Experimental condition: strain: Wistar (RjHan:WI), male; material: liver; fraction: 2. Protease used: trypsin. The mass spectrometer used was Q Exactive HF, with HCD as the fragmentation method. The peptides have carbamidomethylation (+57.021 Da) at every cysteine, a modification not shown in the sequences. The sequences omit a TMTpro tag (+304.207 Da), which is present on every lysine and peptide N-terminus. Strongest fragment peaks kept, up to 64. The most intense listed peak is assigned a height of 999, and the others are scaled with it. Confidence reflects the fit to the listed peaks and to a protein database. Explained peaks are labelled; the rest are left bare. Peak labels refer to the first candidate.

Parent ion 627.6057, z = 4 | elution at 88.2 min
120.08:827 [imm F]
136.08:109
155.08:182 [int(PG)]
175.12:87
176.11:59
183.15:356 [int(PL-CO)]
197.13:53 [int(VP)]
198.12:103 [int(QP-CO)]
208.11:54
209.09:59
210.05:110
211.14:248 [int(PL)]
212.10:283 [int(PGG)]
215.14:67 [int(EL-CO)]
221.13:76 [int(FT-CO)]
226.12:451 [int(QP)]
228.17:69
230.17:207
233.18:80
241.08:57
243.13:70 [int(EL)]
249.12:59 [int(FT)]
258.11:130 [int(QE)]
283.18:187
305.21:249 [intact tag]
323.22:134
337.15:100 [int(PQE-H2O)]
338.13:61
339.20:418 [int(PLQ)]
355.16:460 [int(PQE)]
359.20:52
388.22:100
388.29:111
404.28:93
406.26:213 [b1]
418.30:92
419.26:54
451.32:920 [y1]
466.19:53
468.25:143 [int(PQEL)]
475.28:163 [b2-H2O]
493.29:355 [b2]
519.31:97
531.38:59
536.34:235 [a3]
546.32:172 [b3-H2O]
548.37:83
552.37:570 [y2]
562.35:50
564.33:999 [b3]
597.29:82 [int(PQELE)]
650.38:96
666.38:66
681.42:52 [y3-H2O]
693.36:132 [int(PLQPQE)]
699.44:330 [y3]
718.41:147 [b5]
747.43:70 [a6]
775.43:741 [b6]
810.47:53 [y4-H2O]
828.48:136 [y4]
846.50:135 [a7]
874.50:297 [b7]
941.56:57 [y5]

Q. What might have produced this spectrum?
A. TSAPGGVPLQPQELEFTK
Chance of being right: 0.99
Other contenders: none in contention